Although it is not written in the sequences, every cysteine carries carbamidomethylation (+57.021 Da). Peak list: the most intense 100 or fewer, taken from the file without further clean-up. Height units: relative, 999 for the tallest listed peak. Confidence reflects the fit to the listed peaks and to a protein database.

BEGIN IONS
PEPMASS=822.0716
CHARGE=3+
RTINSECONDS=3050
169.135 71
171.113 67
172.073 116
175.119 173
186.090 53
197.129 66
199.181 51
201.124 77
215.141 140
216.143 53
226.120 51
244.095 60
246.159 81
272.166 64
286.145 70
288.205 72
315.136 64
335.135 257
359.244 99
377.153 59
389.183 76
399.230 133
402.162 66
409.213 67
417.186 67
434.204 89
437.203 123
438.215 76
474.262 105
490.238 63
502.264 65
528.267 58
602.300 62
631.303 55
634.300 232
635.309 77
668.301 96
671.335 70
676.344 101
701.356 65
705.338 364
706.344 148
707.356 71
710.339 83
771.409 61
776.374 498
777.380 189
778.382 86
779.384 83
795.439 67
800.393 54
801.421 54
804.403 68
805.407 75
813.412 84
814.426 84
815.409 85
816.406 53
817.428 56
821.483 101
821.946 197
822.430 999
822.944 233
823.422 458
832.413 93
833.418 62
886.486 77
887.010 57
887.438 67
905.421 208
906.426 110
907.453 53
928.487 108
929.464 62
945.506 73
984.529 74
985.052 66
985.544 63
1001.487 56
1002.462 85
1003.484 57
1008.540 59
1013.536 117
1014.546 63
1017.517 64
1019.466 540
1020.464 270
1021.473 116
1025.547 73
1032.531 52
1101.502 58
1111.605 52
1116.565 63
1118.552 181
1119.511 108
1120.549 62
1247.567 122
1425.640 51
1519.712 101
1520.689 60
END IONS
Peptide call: GNYVLEK(+27.99)ISGQEVNEAACDIAR (0.90)
Mods: formylation on K7 | Monoisotopic mass: 2463.1700 Da | Share of listed intensity explained: 44% | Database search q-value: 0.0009 | Protein's organism: Homo sapiens | Precursor neutral mass: 2463.193 Da
Ion assignments: y9 (1019.47); y7 (776.37); y6 (705.34); y9 M+1 (1020.46); b3 (335.14); y5 (634.30); y8 (905.42); y7 M+1 (777.38); y1 (175.12); y6 M+1 (706.34); y11 (1247.57); b2 (172.07); y9 M+2 (1021.47); y8 M+1 (906.43); b8-NH3 (928.49); y4 (474.26); y14 (1519.71); b6 (676.34); y3 (359.24); b7 (832.41); b4 (434.20); y7 M+2 (778.38); b7-NH3 (815.41); b7-H2O (814.43); y7 M+3 (779.38); y2 (246.16); y5 M+1 (635.31); b8 (945.51); internal SGQE (402.16); b7 M+1 (833.42); y10-NH3 (1101.50); b7-NH3 M+1 (816.41); b17-NH3++ (907.45); b9 (1032.53)

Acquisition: This sample is of Homo sapiens origin. Sample conditions: material: kidney biopsy, formalin-fixed paraffin-embedded; clinical group: focal segmental glomerulosclerosis (children). The proteins underwent trypsin digestion. The instrument in this experiment was Q Exactive HF; ions were fragmented by HCD.